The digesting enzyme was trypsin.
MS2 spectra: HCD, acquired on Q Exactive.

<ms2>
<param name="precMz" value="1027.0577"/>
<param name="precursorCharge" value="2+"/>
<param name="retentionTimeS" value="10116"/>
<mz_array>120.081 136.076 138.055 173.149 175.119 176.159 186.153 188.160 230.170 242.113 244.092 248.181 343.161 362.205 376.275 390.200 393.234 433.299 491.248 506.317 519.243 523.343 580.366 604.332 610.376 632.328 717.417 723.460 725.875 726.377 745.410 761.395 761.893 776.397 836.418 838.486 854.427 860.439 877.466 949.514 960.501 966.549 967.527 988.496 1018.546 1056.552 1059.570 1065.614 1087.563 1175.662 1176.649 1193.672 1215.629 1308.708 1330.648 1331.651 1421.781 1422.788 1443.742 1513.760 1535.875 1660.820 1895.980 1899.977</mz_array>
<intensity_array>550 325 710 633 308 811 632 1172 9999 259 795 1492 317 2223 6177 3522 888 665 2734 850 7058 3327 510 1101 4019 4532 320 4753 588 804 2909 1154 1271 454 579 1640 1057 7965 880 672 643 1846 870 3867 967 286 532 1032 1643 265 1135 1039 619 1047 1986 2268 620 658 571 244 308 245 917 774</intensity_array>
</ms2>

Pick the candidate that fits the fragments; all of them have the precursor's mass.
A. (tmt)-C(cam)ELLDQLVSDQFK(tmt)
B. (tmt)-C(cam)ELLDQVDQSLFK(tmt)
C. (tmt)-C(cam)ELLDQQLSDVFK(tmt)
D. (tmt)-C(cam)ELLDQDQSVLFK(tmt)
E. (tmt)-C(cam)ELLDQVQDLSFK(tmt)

Answer: E
b and y ions matched to peaks: 12 for A, 16 for B, 12 for C, 12 for D and 20 for E.

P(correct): 0.99
Fragment ions: y(1) at 376.275, y(2) at 523.343, y(3) at 610.376, y(4) at 723.460, y(5) at 838.486, y(6) at 966.549, y(7) at 1065.614, y(8) at 1193.672, y(9) at 1308.708, y(10) at 1421.781, b(1) at 390.200, b(2) at 519.243, b(3) at 632.328, b(4) at 745.410, b(5) at 860.439, b(6) at 988.496, b(7) at 1087.563, b(8) at 1215.629, b(9) at 1330.648, b(10) at 1443.742, y(2)-NH3 at 506.317, y(6)-NH3 at 949.514, y(8)-H2O at 1175.662, y(8)-NH3 at 1176.649, b(12)-NH3 at 1660.820, a(1) at 362.205, a(2) at 491.248, a(3) at 604.332, a(4) at 717.417, a(6) at 960.501, a(7) at 1059.570, prec-NH3++ at 1018.546, internal DQ at 244.092, internal DQV at 343.161, Imm-F at 120.081, cleaved tag at 230.170, b(9) 13C at 1331.651, y(10) 13C at 1422.788